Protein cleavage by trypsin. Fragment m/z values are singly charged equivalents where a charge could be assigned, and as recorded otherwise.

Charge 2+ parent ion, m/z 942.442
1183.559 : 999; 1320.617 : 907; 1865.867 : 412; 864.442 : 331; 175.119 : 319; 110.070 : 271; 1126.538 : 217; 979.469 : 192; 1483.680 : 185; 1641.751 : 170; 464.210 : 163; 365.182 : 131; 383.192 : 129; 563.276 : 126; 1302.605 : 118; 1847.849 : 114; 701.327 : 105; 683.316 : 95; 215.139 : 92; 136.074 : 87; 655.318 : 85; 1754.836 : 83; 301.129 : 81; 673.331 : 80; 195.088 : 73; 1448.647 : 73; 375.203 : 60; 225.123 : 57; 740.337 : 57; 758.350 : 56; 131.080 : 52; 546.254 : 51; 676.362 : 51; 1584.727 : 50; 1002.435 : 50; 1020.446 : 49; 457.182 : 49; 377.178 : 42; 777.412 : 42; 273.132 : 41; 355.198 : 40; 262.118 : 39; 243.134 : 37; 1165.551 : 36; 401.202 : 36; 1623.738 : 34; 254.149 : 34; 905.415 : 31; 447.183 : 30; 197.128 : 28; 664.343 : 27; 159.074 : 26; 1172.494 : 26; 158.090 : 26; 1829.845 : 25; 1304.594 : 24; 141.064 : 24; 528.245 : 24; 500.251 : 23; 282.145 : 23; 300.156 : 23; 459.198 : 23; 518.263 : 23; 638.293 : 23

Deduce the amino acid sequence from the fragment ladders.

The precursor ion (m/z 942.442, charge 2+) has a neutral mass of 1882.869 Da.

Start at 19.018 (water plus a proton) and follow the y series from the C-terminus:
y1 175.119: +156.101 = R
y3 377.178: +202.059 = a gap (could be A + M, or D + S, in either order)
y4 464.210: +87.032 = S
y5 563.276: +99.066 = V
y6 676.362: +113.086 = L/I
y7 777.412: +101.050 = T
y8 864.442: +87.030 = S
y9 979.469: +115.027 = D
y10 1126.538: +147.069 = F
y11 1183.559: +57.021 = G
y12 1320.617: +137.058 = H
y13 1483.680: +163.063 = Y
y14 1584.727: +101.047 = T
y15 1641.751: +57.024 = G
y16 1754.836: +113.085 = L/I
Difference between MH+ and the last y ion: 129.04 = E

b series, read from the N-terminus, starting from a proton (1.007):
b2 243.134: +242.127 = a gap (could be E + L/I, or K + N, in either order)
b3 300.156: +57.022 = G
b4 401.202: +101.046 = T
b6 701.327: +300.125 = a gap (could be H + Y, or N + W, in either order)
b7 758.350: +57.023 = G
b8 905.415: +147.065 = F
b9 1020.446: +115.031 = D

Partial sequence: ELGTYHGFDSTLVS{202.059}R. I and L are not distinguished.

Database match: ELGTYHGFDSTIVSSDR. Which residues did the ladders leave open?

202.059 = SD (calculated 202.059)
Peptide mass: 1882.870 Da (calculated).

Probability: 99%
Fragment matches: y1 175.12; y3 377.18; y4 464.21; y5 563.28; y6 676.36; y7 777.41; y8 864.44; y9 979.47; y10 1126.54; y11 1183.56; y12 1320.62; y13 1483.68; y14 1584.73; y15 1641.75; y16 1754.84; b2 243.13; b3 300.16; b4 401.20; b6 701.33; b7 758.35; b8 905.42; b9 1020.45; y1-NH3 158.09; y4-NH3 447.18; y11-H2O 1165.55; y12-H2O 1302.61; y15-H2O 1623.74; b2-H2O 225.12; b3-H2O 282.15; b4-H2O 383.19; b5-H2O 546.25; b6-H2O 683.32; b7-H2O 740.34; b9-H2O 1002.44; a2 215.14; a6 673.33; int. HG 195.09; int. YH 301.13; int. HGFD 457.18; int. GTYH 459.20; imm(H) 110.07; imm(Y) 136.07